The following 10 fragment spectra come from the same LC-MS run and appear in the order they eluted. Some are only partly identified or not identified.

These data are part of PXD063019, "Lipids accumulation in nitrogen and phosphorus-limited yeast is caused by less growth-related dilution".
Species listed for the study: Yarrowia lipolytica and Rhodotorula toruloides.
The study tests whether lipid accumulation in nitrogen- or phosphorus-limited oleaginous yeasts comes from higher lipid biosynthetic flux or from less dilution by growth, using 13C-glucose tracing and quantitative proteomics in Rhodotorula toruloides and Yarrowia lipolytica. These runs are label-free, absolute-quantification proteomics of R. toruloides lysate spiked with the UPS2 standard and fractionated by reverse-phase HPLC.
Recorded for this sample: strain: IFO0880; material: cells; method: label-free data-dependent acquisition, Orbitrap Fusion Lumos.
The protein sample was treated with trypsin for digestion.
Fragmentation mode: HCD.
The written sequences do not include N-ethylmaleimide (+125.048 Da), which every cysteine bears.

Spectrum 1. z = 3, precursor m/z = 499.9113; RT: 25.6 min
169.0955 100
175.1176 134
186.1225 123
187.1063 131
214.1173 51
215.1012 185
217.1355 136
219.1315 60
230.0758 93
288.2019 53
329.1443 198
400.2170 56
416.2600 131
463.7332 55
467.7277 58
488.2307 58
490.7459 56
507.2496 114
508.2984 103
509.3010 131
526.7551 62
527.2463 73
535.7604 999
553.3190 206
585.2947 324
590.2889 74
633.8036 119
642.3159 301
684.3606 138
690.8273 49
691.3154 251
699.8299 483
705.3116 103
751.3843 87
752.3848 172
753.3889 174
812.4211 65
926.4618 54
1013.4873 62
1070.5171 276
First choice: VDNVGSNQMHQIR (secure)
Elemental formula: C60H100N22O21S
Calculated mass: 1496.7154 Da
Annotated peaks: 175.1176 y1; 288.2019 y2; 416.2600 y3; 553.3190 y4; 684.3606 y5; 812.4211 y6; 926.4618 y7; 463.7332 y7(2+); 1013.4873 y8; 507.2496 y8(2+); 1070.5171 y9; 535.7604 y9(2+); 585.2947 y10(2+); 642.3159 y11(2+); 699.8299 y12(2+); 215.1012 b2; 329.1443 b3; 526.7551 y9-18(2+); 527.2463 y9-17(2+); 633.8036 y11-17(2+); 690.8273 y12-18(2+); 691.3154 y12-17(2+); 187.1063 a2; 186.1225 NV-28 internal; 214.1173 NV internal; 230.0758 DN internal

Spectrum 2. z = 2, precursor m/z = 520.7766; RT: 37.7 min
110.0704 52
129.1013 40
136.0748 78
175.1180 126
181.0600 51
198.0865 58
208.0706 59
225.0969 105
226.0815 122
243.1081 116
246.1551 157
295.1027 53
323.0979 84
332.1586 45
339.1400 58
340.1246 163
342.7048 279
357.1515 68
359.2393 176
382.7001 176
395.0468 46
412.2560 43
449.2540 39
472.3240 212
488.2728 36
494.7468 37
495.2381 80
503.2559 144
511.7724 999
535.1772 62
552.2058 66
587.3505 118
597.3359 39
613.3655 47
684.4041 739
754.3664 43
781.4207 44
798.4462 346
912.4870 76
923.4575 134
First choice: QNNPDLLAR (secure)
Elemental formula: C43H73N15O15
Calculated mass: 1039.5411 Da
Annotated peaks: 175.1180 y1; 246.1551 y2; 359.2393 y3; 472.3240 y4; 587.3505 y5; 684.4041 y6; 342.7048 y6(2+); 798.4462 y7; 912.4870 y8; 243.1081 b2; 357.1515 b3; 781.4207 y7-17; 225.0969 b2-18; 226.0815 b2-17; 339.1400 b3-18; 340.1246 b3-17; 552.2058 b5-17; 511.7724 parent-18(2+)

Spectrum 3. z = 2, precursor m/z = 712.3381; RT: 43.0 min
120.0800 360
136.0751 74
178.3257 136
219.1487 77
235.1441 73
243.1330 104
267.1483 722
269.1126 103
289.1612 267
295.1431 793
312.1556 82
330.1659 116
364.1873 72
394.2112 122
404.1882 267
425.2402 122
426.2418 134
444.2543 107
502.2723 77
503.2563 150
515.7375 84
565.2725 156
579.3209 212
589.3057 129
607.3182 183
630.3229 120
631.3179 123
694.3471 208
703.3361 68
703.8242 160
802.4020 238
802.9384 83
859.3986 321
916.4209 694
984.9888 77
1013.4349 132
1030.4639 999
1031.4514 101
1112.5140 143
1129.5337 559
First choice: FFVNGGGNGAVN(+0.98)GGR (secure)
Elemental formula: C61H90N20O20
Calculated mass: 1422.6640 Da
Protein's organism: Rhodotorula toruloides
Annotated peaks: 289.1612 y3; 404.1882 y4; 503.2563 y5; 631.3179 y7; 859.3986 y10; 916.4209 y11; 1030.4639 y12; 515.7375 y12(2+); 1129.5337 y13; 295.1431 b2; 394.2112 b3; 565.2725 b5; 1013.4349 y12-17; 1112.5140 y13-17; 267.1483 a2; 703.3361 parent-18(2+); 703.8242 parent-17(2+); 120.0800 imm(F)

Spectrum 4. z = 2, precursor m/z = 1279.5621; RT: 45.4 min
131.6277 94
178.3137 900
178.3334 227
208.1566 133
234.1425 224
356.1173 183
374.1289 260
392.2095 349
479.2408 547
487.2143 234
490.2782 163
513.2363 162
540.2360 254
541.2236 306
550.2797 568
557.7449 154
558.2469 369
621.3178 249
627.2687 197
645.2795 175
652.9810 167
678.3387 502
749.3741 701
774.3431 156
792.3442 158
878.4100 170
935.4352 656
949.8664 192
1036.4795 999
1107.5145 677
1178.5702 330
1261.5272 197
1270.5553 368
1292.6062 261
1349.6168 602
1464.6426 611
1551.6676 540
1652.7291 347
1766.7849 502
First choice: SGNDLASFNTSN(+0.98)GNAATGEAGAASSASK (secure)
Elemental formula: C101H160N32O46
Calculated mass: 2557.1164 Da
Protein's organism: Rhodotorula toruloides
Annotated peaks: 234.1425 y2; 392.2095 y4; 479.2408 y5; 550.2797 y6; 621.3178 y7; 678.3387 y8; 749.3741 y9; 878.4100 y10; 935.4352 y11; 1036.4795 y12; 1107.5145 y13; 1178.5702 y14; 1292.6062 y15; 1349.6168 y16; 1464.6426 y17; 1551.6676 y18; 1652.7291 y19; 1766.7849 y20; 374.1289 b4; 487.2143 b5; 558.2469 b6; 645.2795 b7; 792.3442 b8; 356.1173 b4-18; 540.2360 b6-18; 541.2236 b6-17; 627.2687 b7-18; 774.3431 b8-18; 1270.5553 parent-18(2+)

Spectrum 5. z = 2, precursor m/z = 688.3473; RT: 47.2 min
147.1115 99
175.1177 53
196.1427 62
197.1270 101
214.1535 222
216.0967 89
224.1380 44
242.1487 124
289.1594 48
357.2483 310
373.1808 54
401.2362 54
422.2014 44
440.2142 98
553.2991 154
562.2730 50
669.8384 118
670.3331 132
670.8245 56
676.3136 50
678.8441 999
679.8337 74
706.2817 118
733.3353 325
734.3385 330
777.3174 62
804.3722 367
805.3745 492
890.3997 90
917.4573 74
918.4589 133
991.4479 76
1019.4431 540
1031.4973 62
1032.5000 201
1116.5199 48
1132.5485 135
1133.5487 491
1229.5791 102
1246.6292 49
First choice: QLTNLAGNSWNR isolated at M+2 (probable); or QLTN(+0.98)LAGNSWNR isolated at M+1 (outside chance)
The 1 Da shift has two readings: isotope or deamidation.
Elemental formula: C58H92N20O19
Calculated mass: 1372.6848 Da
Annotated peaks for the first candidate: 175.1177 y1; 289.1594 y2; 562.2730 y4; 676.3136 y5; 733.3353 y6; 804.3722 y7; 917.4573 y8; 1031.4973 y9; 1132.5485 y10; 242.1487 b2; 224.1380 b2-18; 440.2142 b4-17; 553.2991 b5-17; 214.1535 a2; 216.0967 TN internal; 734.3385 y6 iso1; 805.3745 y7 iso1; 918.4589 y8 iso1; 1032.5000 y9 iso1; 1133.5487 y10 iso1

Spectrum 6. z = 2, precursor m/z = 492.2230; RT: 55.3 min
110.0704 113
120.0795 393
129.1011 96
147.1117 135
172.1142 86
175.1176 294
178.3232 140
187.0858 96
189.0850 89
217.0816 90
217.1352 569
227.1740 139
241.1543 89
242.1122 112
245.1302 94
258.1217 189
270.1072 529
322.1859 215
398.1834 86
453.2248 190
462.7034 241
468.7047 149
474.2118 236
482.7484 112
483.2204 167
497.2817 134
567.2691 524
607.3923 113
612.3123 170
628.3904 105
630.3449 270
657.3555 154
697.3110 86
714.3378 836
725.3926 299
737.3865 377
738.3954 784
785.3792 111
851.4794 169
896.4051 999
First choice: SE(-18.01)AFNMFR (uncertain); or S(-18.01)EAFNMFR (outside chance)
The peaks do not settle the modification site.
Annotated peaks for the first candidate: 175.1176 y1; 322.1859 y2; 453.2248 y3; 567.2691 y4; 714.3378 y5; 785.3792 y6; 896.4051 y7; 270.1072 b3; 697.3110 y5-17; 242.1122 a3; 483.2204 parent-18(2+); 120.0795 imm(F)

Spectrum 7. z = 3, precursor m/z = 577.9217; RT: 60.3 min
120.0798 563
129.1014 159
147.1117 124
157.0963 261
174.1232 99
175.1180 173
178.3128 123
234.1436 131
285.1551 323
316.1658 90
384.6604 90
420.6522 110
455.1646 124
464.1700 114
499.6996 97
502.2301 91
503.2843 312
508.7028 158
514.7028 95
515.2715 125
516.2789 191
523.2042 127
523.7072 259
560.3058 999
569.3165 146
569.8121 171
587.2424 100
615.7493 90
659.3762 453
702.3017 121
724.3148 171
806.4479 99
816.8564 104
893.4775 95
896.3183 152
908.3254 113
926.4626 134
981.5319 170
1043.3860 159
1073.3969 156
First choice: VGQPFAADSFVGPATSK with an iron(III) ion in place of three protons (+52.911 Da); the site is not settled (probable)
Annotated peaks: 147.1117 y1; 234.1436 y2; 503.2843 y5; 560.3058 y6; 659.3762 y7; 806.4479 y8; 893.4775 y9; 724.3148 y14(2+); 816.8564 y16(2+); 157.0963 b2; 285.1551 b3; 1073.3969 b10; 1043.3860 y10-18; 908.3254 b9-18; 129.1014 a2; 316.1658 PFA internal; 120.0798 imm(F)

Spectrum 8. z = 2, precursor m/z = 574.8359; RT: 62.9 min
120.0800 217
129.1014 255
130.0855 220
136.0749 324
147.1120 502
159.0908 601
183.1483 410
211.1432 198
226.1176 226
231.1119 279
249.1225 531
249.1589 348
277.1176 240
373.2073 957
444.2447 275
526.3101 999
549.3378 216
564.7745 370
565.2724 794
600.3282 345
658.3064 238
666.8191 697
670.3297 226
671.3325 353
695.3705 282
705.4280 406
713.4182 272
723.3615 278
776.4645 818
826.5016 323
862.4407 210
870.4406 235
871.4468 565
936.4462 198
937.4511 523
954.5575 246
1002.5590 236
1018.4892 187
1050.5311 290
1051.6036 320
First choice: PPQLIGVAPEK (secure)
Elemental formula: C53H89N13O15
Calculated mass: 1147.6601 Da
Annotated peaks: 147.1120 y1; 373.2073 y3; 444.2447 y4; 600.3282 y6; 713.4182 y7; 826.5016 y8; 954.5575 y9; 1051.6036 y10; 526.3101 y10(2+); 549.3378 b5; 705.4280 b7; 776.4645 b8; 1002.5590 b10; 129.1014 y1-18; 130.0855 y1-17; 226.1176 PQ internal

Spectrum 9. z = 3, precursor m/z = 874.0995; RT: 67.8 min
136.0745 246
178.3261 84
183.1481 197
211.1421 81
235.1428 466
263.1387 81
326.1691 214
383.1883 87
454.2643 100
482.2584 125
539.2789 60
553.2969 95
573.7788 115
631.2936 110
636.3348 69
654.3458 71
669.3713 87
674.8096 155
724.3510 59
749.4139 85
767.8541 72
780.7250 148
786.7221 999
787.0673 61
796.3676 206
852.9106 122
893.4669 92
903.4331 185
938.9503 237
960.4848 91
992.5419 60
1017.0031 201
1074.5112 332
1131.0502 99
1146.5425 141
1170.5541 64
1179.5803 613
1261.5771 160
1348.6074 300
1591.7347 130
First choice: YVPLDGVATIGSVSN(+0.98)ADYQHTNLGK (secure)
Elemental formula: C115H178N30O40
Calculated mass: 2619.2817 Da
Protein's organism: Rhodotorula toruloides
Annotated peaks: 669.3713 y6; 960.4848 y8; 1146.5425 y10; 573.7788 y10(2+); 1261.5771 y11; 631.2936 y11(2+); 1348.6074 y12; 674.8096 y12(2+); 724.3510 y13(2+); 767.8541 y14(2+); 1591.7347 y15; 796.3676 y15(2+); 852.9106 y16(2+); 903.4331 y17(2+); 938.9503 y18(2+); 1017.0031 y20(2+); 1074.5112 y21(2+); 1131.0502 y22(2+); 1179.5803 y23(2+); 786.7221 y23(3+); 263.1387 b2; 235.1428 a2; 183.1481 PL-28 internal; 211.1421 PL internal; 326.1691 PLD internal; 383.1883 PLDG internal; 482.2584 PLDGV internal; 553.2969 PLDGVA internal; 136.0745 imm(Y)

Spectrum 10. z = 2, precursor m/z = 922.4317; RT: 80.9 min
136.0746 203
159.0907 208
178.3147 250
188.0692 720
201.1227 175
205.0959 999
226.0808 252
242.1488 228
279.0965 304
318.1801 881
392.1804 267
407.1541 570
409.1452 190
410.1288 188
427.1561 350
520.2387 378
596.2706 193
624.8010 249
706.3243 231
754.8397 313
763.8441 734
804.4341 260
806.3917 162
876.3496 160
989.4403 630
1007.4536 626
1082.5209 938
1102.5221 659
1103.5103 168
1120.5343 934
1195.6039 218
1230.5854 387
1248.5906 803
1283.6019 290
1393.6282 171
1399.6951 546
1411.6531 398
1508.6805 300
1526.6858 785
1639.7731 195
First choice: ENGGSPASHGLLQYDLW (probable)
Elemental formula: C82H118N22O27
Calculated mass: 1842.8537 Da
Annotated peaks: 205.0959 y1; 318.1801 y2; 596.2706 y4; 1399.6951 y12; 1007.4536 b11; 1120.5343 b12; 1248.5906 b13; 624.8010 b13(2+); 1411.6531 b14; 706.3243 b14(2+); 1526.6858 b15; 763.8441 b15(2+); 1639.7731 b16; 226.0808 b2-18; 427.1561 b5-18; 876.3496 b10-18; 989.4403 b11-18; 1102.5221 b12-18; 1103.5103 b12-17; 1230.5854 b13-18; 1393.6282 b14-18; 1508.6805 b15-18; 754.8397 b15-18(2+); 242.1488 LQ internal; 279.0965 YD internal; 392.1804 YDL internal; 407.1541 QYD internal; 520.2387 LQYD internal; 136.0746 imm(Y); 159.0907 imm(W)